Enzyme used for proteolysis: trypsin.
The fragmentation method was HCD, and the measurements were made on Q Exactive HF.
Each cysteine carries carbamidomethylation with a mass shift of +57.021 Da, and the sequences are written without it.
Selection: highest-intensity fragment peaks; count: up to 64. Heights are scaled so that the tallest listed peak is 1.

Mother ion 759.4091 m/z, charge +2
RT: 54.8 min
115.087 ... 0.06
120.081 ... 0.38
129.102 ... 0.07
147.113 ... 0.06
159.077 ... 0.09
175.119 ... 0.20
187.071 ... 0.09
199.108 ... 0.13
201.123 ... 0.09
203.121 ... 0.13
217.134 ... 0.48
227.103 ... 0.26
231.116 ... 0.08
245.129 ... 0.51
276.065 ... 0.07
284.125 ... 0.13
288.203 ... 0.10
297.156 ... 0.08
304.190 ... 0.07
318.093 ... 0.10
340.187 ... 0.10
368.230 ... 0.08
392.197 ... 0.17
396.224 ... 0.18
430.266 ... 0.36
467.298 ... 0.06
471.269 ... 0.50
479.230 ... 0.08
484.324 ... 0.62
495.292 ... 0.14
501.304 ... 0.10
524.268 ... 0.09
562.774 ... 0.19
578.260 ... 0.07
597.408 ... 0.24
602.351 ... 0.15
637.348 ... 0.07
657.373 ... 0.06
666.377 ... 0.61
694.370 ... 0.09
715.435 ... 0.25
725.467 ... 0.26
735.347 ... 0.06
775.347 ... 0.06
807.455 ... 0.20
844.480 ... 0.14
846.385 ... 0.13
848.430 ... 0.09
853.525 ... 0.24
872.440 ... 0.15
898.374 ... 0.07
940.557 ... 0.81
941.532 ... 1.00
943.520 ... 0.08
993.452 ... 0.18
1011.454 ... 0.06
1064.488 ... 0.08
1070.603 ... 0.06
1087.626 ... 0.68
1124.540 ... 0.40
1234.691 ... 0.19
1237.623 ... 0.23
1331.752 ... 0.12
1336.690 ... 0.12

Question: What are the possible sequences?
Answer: {"GEPFFSQQLPVLR": "confident"}

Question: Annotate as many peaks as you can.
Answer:
* 120.081 = imm(F)
* 159.077 = a2
* 175.119 = y1
* 187.071 = b2
* 284.125 = b3
* 288.203 = y2
* 392.197 = int PFF
* 467.298 = y4-NH3
* 479.230 = int PFFS
* 484.324 = y4
* 578.260 = b5
* 597.408 = y5
* 657.373 = y11-H2O²⁺
* 666.377 = y11²⁺
* 725.467 = y6
* 735.347 = int PFFSQQ
* 775.347 = b7-H2O
* 853.525 = y7
* 940.557 = y8
* 1070.603 = y9-NH3
* 1087.626 = y9
* 1234.691 = y10
* 1331.752 = y11
Looks chimeric with: LLHCLGLSDDLVPELTAPSVK [z=3] - y1 147.113, y4 430.266, y5 501.304, b4 524.268, y6 602.351, b5 637.348, b6 694.370, y7 715.435, b7 807.455, y8 844.480, y9 941.532, b10 1124.540, b11 1237.623, b12 1336.690